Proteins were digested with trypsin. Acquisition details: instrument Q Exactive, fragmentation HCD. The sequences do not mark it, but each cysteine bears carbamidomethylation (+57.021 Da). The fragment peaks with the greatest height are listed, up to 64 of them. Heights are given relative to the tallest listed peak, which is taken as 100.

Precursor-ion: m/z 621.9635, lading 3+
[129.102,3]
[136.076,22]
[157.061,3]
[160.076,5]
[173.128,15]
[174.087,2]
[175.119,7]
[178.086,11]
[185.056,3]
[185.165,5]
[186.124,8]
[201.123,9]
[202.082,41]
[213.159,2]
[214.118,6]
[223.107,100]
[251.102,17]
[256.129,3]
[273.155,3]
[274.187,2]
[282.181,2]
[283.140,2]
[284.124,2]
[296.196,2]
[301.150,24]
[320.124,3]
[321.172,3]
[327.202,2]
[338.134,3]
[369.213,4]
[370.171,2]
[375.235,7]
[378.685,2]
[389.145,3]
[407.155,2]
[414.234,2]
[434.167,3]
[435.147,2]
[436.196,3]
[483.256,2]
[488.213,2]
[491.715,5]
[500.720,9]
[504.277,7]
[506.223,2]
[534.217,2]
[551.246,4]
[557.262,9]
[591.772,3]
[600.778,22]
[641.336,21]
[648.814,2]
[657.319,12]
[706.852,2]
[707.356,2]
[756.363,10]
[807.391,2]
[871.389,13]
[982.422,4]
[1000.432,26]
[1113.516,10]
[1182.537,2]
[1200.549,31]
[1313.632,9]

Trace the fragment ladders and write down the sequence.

At charge 3+, a precursor m/z of 621.9635 gives a neutral mass of 1862.869 Da.

y series | from C-terminus | start H2O + H+ (19.018):
y1 175.119: +156.101 = R
y2 274.187: +99.068 = V
y3 375.235: +101.048 = T
y4 504.277: +129.042 = E
y5 641.336: +137.059 = H
y6 756.363: +115.027 = D
y7 871.389: +115.026 = D
y8 1000.432: +129.043 = E
y9 1113.516: +113.084 = L/I
y10 1200.549: +87.033 = S
y11 1313.632: +113.083 = L/I
Step from the final y ion to the whole peptide (MH+): 550.24 = residues left unassigned

From a start of one proton (1.007), the b ions read from the N-terminal end:
b2 251.102: +250.095 = maybe S + Y; order not shown
b3 338.134: +87.032 = S
b5 551.246: +213.112 = maybe G + R, or N + V; order not shown

What the steps support is {250.095}S{213.112}LSLEDDHETVR; they leave the rest open. L is written for L/I.

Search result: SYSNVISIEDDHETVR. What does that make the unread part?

250.095: SY, 250.095 by calculation
213.112: NV, 213.111 by calculation
Total: 1862.865 Da calculated, 1862.869 Da from the precursor.

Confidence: secure
Fragment annotation:
- 136.076: imm Y
- 173.128: internal-IS-CO
- 174.087: internal-SN-CO
- 175.119: y1
- 185.165: internal-VI-CO
- 186.124: internal-NV-CO
- 201.123: internal-IS
- 202.082: internal-SN
- 213.159: internal-VI
- 214.118: internal-NV
- 223.107: a2
- 251.102: b2
- 274.187: y2
- 283.140: internal-SNV-H2O
- 301.150: internal-SNV
- 320.124: b3-H2O
- 321.172: y5++
- 327.202: internal-NVI
- 338.134: b3
- 370.171: y6-NH3++
- 375.235: y3
- 378.685: y6++
- 414.234: internal-SNVI
- 434.167: b4-H2O
- 435.147: b4-NH3
- 436.196: y7++
- 491.715: y8-H2O++
- 500.720: y8++
- 504.277: y4
- 534.217: b5-NH3
- 551.246: b5
- 557.262: y9++
- 591.772: y10-H2O++
- 600.778: y10++
- 641.336: y5
- 657.319: y11++
- 706.852: y12++
- 707.356: y12++ isotope
- 756.363: y6
- 807.391: y14++
- 871.389: y7
- 982.422: y8-H2O
- 1000.432: y8
- 1113.516: y9
- 1182.537: y10-H2O
- 1200.549: y10
- 1313.632: y11